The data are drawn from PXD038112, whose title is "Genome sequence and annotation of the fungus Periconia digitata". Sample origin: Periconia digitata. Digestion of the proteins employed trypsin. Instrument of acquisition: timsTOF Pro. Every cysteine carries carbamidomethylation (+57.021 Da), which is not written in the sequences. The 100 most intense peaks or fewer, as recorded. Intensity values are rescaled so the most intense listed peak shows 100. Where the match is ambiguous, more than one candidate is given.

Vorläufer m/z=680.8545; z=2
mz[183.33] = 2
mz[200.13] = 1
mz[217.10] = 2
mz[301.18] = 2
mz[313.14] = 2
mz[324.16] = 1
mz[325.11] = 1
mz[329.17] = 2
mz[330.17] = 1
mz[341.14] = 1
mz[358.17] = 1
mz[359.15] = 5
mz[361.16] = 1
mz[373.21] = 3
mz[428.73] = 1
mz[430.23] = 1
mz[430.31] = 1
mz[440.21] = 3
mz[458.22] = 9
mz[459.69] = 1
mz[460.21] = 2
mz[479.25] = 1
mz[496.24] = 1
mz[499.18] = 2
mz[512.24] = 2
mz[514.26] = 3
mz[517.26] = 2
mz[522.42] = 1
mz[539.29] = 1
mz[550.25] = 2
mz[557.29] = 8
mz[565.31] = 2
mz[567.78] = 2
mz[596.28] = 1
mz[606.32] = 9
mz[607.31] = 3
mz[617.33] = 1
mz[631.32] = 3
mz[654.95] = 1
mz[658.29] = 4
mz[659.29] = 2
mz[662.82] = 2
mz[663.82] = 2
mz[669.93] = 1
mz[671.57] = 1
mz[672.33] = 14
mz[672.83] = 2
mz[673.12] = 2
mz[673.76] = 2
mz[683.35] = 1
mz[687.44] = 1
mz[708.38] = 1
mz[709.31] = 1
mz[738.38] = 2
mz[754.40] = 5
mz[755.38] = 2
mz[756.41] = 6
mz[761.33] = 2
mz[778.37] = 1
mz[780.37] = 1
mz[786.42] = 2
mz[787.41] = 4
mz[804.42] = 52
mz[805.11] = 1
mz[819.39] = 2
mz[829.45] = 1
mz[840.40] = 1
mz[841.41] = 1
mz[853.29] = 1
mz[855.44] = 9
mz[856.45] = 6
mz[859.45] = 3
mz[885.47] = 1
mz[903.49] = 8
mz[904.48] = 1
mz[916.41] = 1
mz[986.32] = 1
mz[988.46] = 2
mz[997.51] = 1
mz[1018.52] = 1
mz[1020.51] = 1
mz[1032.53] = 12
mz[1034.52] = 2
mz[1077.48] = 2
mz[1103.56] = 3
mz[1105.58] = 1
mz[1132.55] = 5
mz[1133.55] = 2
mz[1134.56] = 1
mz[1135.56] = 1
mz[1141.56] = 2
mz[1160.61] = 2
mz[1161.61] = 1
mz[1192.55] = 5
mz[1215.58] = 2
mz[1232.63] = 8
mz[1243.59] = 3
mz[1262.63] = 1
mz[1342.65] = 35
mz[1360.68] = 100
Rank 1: VTGAEVPTPYAQK
Conf.: confident, 99%
PTMs: none
Molecular formula: C61H97N15O20
Theoretical neutral mass: 1359.7034 Da
Error: -6.6 ppm
Intensity explained: 28%
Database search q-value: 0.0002
Organism: Periconia digitata
Residues the ladder does not order: T2-G3, P7-T8, P9-K13
Fragment annotation:
359.15 int. TGAE
430.23 a5
440.21 b5-H2O
458.22 b5
460.21 int. PYAQ
557.29 b6
606.32 y5
631.32 y12²⁺
755.38 b8
786.42 y7-H2O
804.42 y7
885.47 y8-H2O
903.49 y8
904.48 y8 M+1
1032.53 y9
1103.56 y10